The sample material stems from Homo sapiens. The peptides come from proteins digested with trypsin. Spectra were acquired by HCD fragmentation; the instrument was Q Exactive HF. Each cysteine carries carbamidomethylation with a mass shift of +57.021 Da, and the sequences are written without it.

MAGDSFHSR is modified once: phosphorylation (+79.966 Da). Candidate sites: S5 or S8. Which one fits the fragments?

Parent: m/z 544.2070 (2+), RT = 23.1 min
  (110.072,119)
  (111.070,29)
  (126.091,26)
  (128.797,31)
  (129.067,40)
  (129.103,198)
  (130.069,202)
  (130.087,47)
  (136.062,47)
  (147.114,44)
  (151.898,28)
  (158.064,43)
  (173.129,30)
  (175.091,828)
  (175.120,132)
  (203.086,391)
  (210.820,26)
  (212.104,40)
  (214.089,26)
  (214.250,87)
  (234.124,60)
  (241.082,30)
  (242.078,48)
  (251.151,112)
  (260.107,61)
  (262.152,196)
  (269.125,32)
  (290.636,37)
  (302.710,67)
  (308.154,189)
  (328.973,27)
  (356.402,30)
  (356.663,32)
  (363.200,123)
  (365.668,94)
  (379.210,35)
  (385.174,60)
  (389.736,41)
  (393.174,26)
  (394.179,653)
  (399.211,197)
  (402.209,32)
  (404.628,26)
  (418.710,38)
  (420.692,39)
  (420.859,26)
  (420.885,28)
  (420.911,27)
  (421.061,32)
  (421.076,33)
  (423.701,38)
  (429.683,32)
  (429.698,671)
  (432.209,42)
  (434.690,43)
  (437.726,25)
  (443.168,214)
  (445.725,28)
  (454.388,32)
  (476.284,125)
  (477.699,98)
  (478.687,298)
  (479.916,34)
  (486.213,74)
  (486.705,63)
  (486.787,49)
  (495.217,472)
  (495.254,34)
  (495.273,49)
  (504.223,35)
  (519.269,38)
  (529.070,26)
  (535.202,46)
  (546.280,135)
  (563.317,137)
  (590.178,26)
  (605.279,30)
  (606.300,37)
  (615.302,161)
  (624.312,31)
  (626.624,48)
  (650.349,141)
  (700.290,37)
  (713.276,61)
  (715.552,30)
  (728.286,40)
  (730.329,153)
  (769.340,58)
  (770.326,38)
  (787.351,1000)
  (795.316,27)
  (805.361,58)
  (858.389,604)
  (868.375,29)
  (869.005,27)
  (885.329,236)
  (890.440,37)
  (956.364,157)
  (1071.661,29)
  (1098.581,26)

S5 fits y2 at 262.152, y3 at 399.211 and y4 at 546.280; the alternative, S8, fails to. The residue carrying it is S5: MAGDS[Phospho]FHSR.

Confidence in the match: 99%
Peak identities: 110.072 [imm H] | 129.067 [internal-AG] | 175.091 [a2] | 175.120 [y1] | 203.086 [b2] | 260.107 [b3] | 262.152 [y2] | 308.154 [y5-H3PO4(2+)] | 365.668 [y6-H3PO4(2+)] | 394.179 [y7-H3PO4(2+)] | 399.211 [y3] | 404.628 [b7-H2O(2+)] | 429.698 [y8-H3PO4(2+)] | 443.168 [y7(2+)] | 478.687 [y8(2+)] | 495.217 [p-H3PO4(2+)] | 535.202 [p-H2O(2+)] | 546.280 [y4] | 615.302 [y5-H3PO4] | 713.276 [y5] | 728.286 [b7-H3PO4] | 730.329 [y6-H3PO4] | 787.351 [y7-H3PO4] | 858.389 [y8-H3PO4] | 885.329 [y7] | 956.364 [y8]